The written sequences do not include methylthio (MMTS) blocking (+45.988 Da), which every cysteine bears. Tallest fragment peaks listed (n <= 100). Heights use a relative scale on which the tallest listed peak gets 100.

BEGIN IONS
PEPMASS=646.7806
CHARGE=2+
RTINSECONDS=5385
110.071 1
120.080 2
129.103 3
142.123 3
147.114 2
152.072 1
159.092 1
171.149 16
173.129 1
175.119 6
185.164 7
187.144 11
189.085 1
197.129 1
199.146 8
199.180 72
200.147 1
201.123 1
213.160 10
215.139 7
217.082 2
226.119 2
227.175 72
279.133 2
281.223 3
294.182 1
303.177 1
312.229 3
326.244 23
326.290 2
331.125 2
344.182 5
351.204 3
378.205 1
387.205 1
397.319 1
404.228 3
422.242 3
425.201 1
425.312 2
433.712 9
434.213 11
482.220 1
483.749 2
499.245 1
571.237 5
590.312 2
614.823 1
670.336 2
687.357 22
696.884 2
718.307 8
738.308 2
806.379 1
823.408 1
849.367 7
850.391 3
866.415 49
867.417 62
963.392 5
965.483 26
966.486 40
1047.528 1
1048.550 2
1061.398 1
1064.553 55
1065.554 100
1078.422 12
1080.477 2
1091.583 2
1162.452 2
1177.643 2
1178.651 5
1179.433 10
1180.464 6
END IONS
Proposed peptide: ITDNMFCAGFK (fairly confident)
Mods: only the fixed ones; Theoretical neutral mass: 1291.5399 Da; Intensity explained: 9%; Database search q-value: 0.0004; Precursor neutral mass: 1291.547 Da
Explained peaks:
1078.422 → y9
187.144 → a2
718.307 → y6
215.139 → b2
571.237 → y5
963.392 → y8
351.204 → y3
422.242 → y4
129.103 → y1-18
404.228 → y4-18
120.080 → immonium F
147.114 → y1
1162.452 → y10-17
1061.398 → y9-17
294.182 → y2
197.129 → b2-18

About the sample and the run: The sample was taken from Rattus norvegicus. Recorded for this sample: strain: BXH6 recombinant inbred; material: liver; genotype: wild type. Digestion protease: trypsin. The instrument in this experiment was Orbitrap Exploris 480; ions were fragmented by HCD.